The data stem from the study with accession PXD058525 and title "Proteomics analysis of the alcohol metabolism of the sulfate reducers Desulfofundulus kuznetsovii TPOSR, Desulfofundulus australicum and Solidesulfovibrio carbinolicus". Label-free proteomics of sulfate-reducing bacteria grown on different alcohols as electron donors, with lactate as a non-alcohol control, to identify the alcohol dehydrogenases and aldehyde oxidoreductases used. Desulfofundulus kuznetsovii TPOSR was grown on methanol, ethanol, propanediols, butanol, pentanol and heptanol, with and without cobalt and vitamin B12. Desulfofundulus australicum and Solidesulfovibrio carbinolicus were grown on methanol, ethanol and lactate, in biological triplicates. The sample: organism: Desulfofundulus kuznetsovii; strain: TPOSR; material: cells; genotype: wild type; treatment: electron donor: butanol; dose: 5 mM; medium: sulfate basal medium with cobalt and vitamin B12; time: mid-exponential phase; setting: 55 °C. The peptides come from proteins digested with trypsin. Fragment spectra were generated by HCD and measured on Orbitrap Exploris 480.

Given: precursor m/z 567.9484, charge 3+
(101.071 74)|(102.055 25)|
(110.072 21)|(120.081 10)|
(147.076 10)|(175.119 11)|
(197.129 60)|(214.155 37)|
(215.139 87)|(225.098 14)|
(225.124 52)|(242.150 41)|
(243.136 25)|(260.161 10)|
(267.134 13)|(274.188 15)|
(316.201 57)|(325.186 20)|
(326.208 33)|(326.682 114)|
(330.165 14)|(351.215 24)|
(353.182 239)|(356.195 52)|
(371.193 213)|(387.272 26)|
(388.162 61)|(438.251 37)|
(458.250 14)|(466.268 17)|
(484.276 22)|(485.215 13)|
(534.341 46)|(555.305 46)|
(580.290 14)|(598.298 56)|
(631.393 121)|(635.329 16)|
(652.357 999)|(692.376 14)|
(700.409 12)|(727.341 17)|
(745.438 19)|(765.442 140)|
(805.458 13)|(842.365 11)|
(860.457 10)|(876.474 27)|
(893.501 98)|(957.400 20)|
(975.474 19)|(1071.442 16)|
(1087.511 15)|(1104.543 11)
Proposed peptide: HSYPIEDDNPFIVR
P(correct): 99%
Calculated mass: 1700.8158 Da
Precursor mass error: +4.4 ppm
Bonds covered: 12 of 13
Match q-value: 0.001
Protein: Formate dehydrogenase (NADP) alpha subunit (SAMN02745218_01096, A0A1M4XH19)
Protein positions: 130-143
Assigned peaks: 102.055 (E immonium) | 110.072 (H immonium) | 120.081 (F immonium) | 175.119 (y1) | 225.098 (b2) | 274.188 (y2) | 316.201 (y5^2) | 387.272 (y3) | 388.162 (b3) | 485.215 (b4) | 534.341 (y4) | 580.290 (b5-H2O) | 598.298 (b5) | 631.393 (y5) | 727.341 (b6) | 745.438 (y6) | 842.365 (b7) | 860.457 (y7) | 957.400 (b8) | 1071.442 (b9) | 1087.511 (y9-NH3) | 1104.543 (y9)